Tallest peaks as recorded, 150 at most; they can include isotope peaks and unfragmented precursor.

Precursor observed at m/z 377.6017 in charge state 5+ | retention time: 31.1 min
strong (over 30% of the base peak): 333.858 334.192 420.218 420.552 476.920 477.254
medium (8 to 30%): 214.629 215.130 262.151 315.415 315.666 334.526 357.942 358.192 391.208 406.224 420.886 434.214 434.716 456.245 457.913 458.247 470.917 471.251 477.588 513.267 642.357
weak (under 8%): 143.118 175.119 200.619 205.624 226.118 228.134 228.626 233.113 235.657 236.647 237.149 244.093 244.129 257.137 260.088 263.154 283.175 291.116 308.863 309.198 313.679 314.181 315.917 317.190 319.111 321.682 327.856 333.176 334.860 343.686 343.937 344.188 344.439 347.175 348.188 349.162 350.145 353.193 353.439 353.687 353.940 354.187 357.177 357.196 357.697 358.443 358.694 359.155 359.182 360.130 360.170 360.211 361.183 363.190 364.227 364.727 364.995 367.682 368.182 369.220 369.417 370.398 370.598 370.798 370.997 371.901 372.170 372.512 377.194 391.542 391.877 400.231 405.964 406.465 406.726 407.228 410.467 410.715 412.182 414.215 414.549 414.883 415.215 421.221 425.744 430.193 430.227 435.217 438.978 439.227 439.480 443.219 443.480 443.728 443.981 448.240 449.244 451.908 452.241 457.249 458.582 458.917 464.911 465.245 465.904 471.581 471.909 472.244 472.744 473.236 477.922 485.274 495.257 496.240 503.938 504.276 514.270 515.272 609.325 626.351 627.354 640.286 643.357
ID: INEVGLSGDHRPHPTVR
Certainty: fairly high
Other possibilities: none found
Mods: none | Elemental formula: C80H130N28O25 | Precursor mass error: -2.2 ppm | Species: Mus musculus | Order not fixed by the main ion series: I1-N2, G8-D9, H10-H13, P14-V16
Fragment annotation:
- 420.22: y11+++
- 333.86: y8+++
- 420.55: y11+++ isotope
- 476.92: y13+++
- 334.19: y8+++ isotope
- 477.25: y13+++ isotope
- 513.27: b5
- 420.89: y11+++ 2nd isotope
- 457.91: y12+++
- 458.25: y12+++ isotope
- 477.59: y13+++ 2nd isotope
- 334.53: y8+++ 2nd isotope
- 391.21: y10+++
- 456.25: b4
- 357.18: b3
- 514.27: b5 isotope
- 421.22: y11+++ 3rd isotope
- 626.35: b6
- 458.58: y12+++ 2nd isotope
- 236.65: y4++
- 391.54: y10+++ isotope
- 477.92: y13+++ 3rd isotope
- 260.09: int(SGD)
- 627.35: b6 isotope
- 334.86: y8+++ 3rd isotope
- 391.88: y10+++ 2nd isotope
- 175.12: y1
- 228.13: b2
- 457.25: b4 isotope
- 609.33: b6-NH3
- 458.92: y12+++ 3rd isotope
- 496.24: b5-NH3
- 495.26: b5-H2O
- 237.15: y4++ isotope
- 485.27: a5
- 515.27: b5 2nd isotope
- 244.09: int(NE)

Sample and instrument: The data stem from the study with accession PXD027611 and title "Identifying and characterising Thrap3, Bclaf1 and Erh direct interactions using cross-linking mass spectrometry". Source species: Mus musculus. Conditions of this sample: strain: mouse embryonic stem cells; material: nuclear extract; treatment: DSSO cross-linking; extract: anti-ARID1A immunoprecipitation, high-pH reversed-phase fractionated. Proteins were cut into peptides with trypsin. Fragmentation: CID; instrument: Orbitrap Fusion Lumos.